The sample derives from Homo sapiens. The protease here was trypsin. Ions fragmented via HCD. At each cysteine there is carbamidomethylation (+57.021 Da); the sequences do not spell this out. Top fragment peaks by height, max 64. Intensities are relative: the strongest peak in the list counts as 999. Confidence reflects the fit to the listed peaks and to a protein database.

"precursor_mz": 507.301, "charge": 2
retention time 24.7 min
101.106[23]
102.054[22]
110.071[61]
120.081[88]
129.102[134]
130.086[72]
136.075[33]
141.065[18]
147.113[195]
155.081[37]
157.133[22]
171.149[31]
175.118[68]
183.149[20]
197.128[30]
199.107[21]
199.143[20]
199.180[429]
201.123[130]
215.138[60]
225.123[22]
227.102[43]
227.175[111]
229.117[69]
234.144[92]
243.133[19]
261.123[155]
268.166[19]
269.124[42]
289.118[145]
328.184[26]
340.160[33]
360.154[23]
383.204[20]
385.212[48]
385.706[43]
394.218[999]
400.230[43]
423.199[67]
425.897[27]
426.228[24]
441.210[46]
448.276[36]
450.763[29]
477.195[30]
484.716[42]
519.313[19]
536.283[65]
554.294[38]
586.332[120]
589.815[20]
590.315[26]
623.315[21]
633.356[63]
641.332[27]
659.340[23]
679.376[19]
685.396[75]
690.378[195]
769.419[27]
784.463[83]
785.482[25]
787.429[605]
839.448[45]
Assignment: LLPGNATISK
Confidence in the match: 99%
Also possible: nothing close
Modifications: none
Molecular formula: C45H80N12O14
Explained intensity: 68%
Bonds covered: 8 of 9
Taxon: Homo sapiens
Stretches of unproven order: T7-I8
Ion assignments: y1 147.113, y2 234.144, y4 448.276, y5 519.313, y6 633.356, y7 690.378, y8 787.429, y8^2 394.218, y9^2 450.763, b2 227.175, y1-18 129.102, y1-17 130.086, y8-18 769.419, y8-18^2 385.212, y8-17^2 385.706, a2 199.180, int(PG) 155.081, int(TI-18) 197.128, int(IS) 201.123, int(TI) 215.138, int(LPG) 268.166, int(PGN) 269.124, int(PGNA) 340.160, int(PGNAT) 441.210, int(PGNATI) 554.294, imm. K 101.106